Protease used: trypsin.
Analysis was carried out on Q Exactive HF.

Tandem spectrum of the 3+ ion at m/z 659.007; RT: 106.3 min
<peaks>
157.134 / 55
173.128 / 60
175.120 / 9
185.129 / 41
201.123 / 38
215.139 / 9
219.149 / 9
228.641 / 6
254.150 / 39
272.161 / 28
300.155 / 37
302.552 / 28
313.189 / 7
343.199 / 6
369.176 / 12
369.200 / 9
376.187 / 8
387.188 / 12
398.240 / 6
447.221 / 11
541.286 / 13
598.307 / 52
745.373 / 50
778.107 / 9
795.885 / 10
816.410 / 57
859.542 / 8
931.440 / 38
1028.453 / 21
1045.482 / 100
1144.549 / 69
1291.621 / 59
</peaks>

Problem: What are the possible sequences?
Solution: LASLADLFVNDAFGTAH(cam)R - 90%

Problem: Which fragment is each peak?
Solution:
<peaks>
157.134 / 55 a(2)
173.128 / 60 internal SL-CO
175.120 / 9 y(1)
185.129 / 41 b(2)
201.123 / 38 internal SL
215.139 / 9 ?
219.149 / 9 ?
228.641 / 6 ?
254.150 / 39 b(3)-H2O
272.161 / 28 b(3)
300.155 / 37 internal LAD
302.552 / 28 ?
313.189 / 7 ?
343.199 / 6 internal ASLA
369.176 / 12 ?
369.200 / 9 y(2)
376.187 / 8 internal DLF
387.188 / 12 internal SLAD
398.240 / 6 ?
447.221 / 11 internal ADLF
541.286 / 13 y(4)
598.307 / 52 y(5)
745.373 / 50 y(6)
778.107 / 9 ?
795.885 / 10 y(14)++
816.410 / 57 y(7)
859.542 / 8 ?
931.440 / 38 y(8)
1028.453 / 21 y(9)-NH3
1045.482 / 100 y(9)
1144.549 / 69 y(10)
1291.621 / 59 y(11)
</peaks>

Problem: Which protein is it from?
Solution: Phosphoglycerate kinase (KK1_046179, A0A151QRT5), residues 216 to 233.

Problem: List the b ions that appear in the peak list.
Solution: b2 and b3.

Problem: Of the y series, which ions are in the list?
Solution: y1, y2, y4, y5, y6, y7, y8, y9, y10, y11 and y14.

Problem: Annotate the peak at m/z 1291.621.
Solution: The peak at m/z 1291.621 is the ion y(11), which here means the last 11 residues (FVNDAFGTAHR), charge 1+.